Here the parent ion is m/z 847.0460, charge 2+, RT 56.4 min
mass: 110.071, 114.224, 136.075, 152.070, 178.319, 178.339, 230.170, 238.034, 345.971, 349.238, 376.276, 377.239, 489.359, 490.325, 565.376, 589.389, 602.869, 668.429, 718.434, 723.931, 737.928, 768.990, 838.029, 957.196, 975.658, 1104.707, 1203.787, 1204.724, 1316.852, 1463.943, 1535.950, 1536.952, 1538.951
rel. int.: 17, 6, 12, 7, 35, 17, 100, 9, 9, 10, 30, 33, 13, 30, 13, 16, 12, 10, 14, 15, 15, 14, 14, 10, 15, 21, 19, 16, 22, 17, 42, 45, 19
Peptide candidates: {"[TMT6plex]-FLVEEK[TMT6plex]IK[TMT6plex]": 0.99}
Precursor mass error: -1.2 ppm
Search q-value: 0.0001
From protein: Ubiquitin carboxyl-terminal hydrolase 5 (USP5, P45974)
Species: Homo sapiens
Assignments:
230.170 intact tag
349.238 a1
376.276 y1
377.239 b1
489.359 y2
490.325 b2
589.389 b3
602.869 b6(2+)
718.434 b4
838.029 precursor-H2O(2+)
975.658 y4
1104.707 y5
1203.787 y6
1204.724 b6
1316.852 y7

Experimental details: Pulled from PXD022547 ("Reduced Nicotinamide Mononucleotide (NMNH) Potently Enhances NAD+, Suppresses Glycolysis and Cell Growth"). The sample material stems from Homo sapiens. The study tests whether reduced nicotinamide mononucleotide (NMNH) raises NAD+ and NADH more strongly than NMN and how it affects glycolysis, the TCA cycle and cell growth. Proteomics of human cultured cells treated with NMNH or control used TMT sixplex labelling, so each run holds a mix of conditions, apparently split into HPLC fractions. Recorded for this sample: material: cultured cells. The proteins had been digested by trypsin. Data were collected with HCD fragmentation on Orbitrap Fusion Lumos.